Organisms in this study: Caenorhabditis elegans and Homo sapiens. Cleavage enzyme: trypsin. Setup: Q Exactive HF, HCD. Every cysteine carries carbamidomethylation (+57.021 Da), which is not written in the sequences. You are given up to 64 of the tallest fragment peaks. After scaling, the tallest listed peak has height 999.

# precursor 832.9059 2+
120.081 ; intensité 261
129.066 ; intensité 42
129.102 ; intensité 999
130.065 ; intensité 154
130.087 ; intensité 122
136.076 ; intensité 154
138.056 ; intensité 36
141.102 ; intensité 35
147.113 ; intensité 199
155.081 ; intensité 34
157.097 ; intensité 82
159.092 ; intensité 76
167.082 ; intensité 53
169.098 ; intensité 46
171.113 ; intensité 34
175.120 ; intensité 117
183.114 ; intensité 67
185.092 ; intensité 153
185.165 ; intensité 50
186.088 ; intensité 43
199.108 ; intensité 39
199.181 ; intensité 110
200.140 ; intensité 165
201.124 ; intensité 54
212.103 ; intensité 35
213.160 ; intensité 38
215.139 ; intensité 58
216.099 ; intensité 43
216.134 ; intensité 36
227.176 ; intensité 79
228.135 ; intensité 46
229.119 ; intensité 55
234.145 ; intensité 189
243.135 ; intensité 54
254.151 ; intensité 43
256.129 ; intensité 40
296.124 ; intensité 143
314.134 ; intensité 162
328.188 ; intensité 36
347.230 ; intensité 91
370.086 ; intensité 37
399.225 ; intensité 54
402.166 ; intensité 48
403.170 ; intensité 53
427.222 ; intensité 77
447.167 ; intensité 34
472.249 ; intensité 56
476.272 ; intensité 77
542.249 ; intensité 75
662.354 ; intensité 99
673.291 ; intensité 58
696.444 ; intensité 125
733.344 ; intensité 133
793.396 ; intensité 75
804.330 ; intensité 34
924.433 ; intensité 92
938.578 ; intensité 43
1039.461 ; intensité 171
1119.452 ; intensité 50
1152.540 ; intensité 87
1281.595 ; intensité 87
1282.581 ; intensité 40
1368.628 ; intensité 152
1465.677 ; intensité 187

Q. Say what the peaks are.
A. 129.102: y1-H2O, 147.113: y1, 234.145: y2, 1465.677: y12, 1039.461: y8, 200.140: b2, 314.134: internal-PSE, 1368.628: y11, 296.124: internal-PSE-H2O, 733.344: y12++, 130.087: y1-NH3, 662.354: y5, 924.433: y7, 347.230: y3, 1152.540: y9, 1281.595: y10, 427.222: internal-PSEI, 476.272: y4, 159.092: immonium W, 542.249: internal-PSEID, 793.396: y6, 183.114: b2-NH3, 673.291: internal-PSEIDM, 216.134: y2-H2O, 447.167: internal-MWE

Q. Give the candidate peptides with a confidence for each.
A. AKPSEIDMMWELSK, near certain, 99%

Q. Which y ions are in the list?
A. y1, y2, y3, y4, y5, y6, y7, y8, y9, y10, y11 and y12.